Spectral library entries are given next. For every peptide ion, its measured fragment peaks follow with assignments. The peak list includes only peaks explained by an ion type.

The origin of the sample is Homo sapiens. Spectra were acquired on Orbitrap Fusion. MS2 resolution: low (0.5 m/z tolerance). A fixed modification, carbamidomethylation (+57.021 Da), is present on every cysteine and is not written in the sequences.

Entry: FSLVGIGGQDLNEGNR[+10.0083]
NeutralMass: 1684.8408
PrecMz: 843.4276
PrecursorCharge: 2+
ms2:
  - {x: 185.11, rel: 147, annotation: "y1"}
  - {x: 207.16, rel: 55, annotation: "a2"}
  - {x: 217.07, rel: 107, annotation: "b2-H2O"}
  - {x: 235.09, rel: 143, annotation: "b2"}
  - {x: 282.16, rel: 32, annotation: "y2-NH3"}
  - {x: 299.17, rel: 44, annotation: "y2"}
  - {x: 330.17, rel: 390, annotation: "b3-H2O"}
  - {x: 338.22, rel: 35, annotation: "y3-H2O"}
  - {x: 339.16, rel: 143, annotation: "y3-NH3"}
  - {x: 348.18, rel: 117, annotation: "b3"}
  - {x: 356.20, rel: 150, annotation: "y3"}
  - {x: 419.26, rel: 61, annotation: "a4"}
  - {x: 476.31, rel: 59, annotation: "a5"}
  - {x: 485.22, rel: 62, annotation: "y4"}
  - {x: 504.25, rel: 48, annotation: "b5"}
  - {x: 582.33, rel: 35, annotation: "y5-NH3"}
  - {x: 599.31, rel: 98, annotation: "b6-H2O or y5"}
  - {x: 712.39, rel: 202, annotation: "y6"}
  - {x: 827.38, rel: 97, annotation: "y7"}
  - {x: 828.39, rel: 51, annotation: "y7 13C"}
  - {x: 955.39, rel: 67, annotation: "y8"}
  - {x: 1012.43, rel: 227, annotation: "y9"}
  - {x: 1013.43, rel: 94, annotation: "y9 13C"}
  - {x: 1051.40, rel: 48, annotation: "y10-H2O"}
  - {x: 1052.43, rel: 77, annotation: "y10-NH3"}
  - {x: 1069.45, rel: 999, annotation: "y10"}
  - {x: 1070.42, rel: 443, annotation: "y10 13C"}
  - {x: 1182.50, rel: 200, annotation: "y11"}
  - {x: 1183.52, rel: 107, annotation: "y11 13C"}
  - {x: 1221.52, rel: 38, annotation: "y12-H2O"}
  - {x: 1222.53, rel: 59, annotation: "y12-NH3"}
  - {x: 1239.55, rel: 847, annotation: "y12"}
  - {x: 1240.52, rel: 494, annotation: "y12 13C"}
  - {x: 1338.61, rel: 142, annotation: "y13"}
  - {x: 1339.61, rel: 115, annotation: "y13 13C"}
Confidence: near certain

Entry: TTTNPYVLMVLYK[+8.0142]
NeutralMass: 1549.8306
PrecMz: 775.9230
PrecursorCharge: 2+
ms2:
  - {x: 136.06, rel: 574, annotation: "Y immonium"}
  - {x: 155.11, rel: 354, annotation: "y1"}
  - {x: 175.09, rel: 646, annotation: "a2"}
  - {x: 185.12, rel: 682, annotation: "b2-H2O"}
  - {x: 203.12, rel: 620, annotation: "b2"}
  - {x: 286.08, rel: 432, annotation: "b3-H2O"}
  - {x: 318.14, rel: 450, annotation: "y2"}
  - {x: 400.06, rel: 164, annotation: "b4-H2O"}
  - {x: 431.21, rel: 331, annotation: "y3"}
  - {x: 498.17, rel: 161, annotation: "b5-NH3"}
  - {x: 530.32, rel: 322, annotation: "y4"}
  - {x: 567.39, rel: 295, annotation: "y9++"}
  - {x: 661.35, rel: 292, annotation: "y5"}
  - {x: 873.47, rel: 500, annotation: "y7"}
  - {x: 874.42, rel: 150, annotation: "y7 13C"}
  - {x: 1036.55, rel: 292, annotation: "y8"}
  - {x: 1037.55, rel: 171, annotation: "y8 13C"}
  - {x: 1133.58, rel: 999, annotation: "y9"}
  - {x: 1134.53, rel: 744, annotation: "y9 13C"}
  - {x: 1247.60, rel: 200, annotation: "y10"}
Confidence: near certain